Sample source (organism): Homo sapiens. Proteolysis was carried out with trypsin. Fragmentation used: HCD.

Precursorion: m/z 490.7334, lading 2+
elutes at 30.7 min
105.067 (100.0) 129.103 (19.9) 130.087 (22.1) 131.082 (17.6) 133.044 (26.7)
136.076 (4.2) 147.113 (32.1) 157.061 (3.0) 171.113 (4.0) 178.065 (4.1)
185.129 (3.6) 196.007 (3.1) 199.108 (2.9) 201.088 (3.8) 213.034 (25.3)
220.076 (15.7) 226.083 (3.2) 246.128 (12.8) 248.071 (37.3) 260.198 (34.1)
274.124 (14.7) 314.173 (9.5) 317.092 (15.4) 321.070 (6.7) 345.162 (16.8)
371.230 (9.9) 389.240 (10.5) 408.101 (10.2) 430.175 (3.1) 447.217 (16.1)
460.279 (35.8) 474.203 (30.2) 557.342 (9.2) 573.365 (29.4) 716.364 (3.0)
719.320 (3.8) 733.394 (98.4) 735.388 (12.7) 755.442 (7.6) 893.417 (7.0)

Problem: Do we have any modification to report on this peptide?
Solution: Yes. Reportable: carbamidomethylation on C2 and carbamidomethylation on C3.

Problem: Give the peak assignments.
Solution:
y1: 147.11
y2: 260.20
y3: 389.24
y4: 460.28
y5: 573.37
y6: 733.39
y7: 893.42
y7^2: 447.22
b2: 248.07
b3: 408.10
y1-H2O: 129.10
y1-NH3: 130.09
y3-H2O: 371.23
y6-NH3: 716.36
a2: 220.08
int LA: 185.13
int AE: 201.09
int C(cam)L-CO: 246.13
int C(cam)L: 274.12
int LAE: 314.17
int C(cam)C(cam): 321.07
int C(cam)LA: 345.16
int C(cam)LAE: 474.20
imm(C(cam)): 133.04

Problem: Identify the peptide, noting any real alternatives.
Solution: SC(cam)C(cam)LAEIK
Assignment confidence: 0.99

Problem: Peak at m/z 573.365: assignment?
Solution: m/z 573.365 is assigned as y5, that is, the last 5 residues (LAEIK), charge 1+.

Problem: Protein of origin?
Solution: Guanine nucleotide exchange factor VAV3 (VAV3, Q9UKW4), residues 194 to 201.

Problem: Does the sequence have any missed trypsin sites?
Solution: None were missed.